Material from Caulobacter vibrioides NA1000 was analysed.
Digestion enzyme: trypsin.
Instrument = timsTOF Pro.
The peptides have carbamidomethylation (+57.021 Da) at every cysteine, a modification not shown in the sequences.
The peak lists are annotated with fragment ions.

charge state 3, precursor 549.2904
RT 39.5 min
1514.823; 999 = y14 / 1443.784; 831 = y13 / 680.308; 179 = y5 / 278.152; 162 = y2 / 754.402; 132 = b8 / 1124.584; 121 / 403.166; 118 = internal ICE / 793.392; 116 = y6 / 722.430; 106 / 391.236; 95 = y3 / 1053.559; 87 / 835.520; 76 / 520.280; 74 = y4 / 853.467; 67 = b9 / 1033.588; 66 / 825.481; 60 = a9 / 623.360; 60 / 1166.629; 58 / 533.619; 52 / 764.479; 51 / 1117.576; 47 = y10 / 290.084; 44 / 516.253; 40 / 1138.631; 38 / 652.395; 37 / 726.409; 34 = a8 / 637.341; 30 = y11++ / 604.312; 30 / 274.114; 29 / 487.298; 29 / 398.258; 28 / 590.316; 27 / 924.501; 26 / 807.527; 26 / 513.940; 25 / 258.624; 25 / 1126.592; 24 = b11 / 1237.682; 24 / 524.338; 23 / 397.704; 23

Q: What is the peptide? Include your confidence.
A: MAGLRPAGVICEIMK, probability 99%

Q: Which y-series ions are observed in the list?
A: y2, y3, y4, y5, y6, y10, y11, y13 and y14.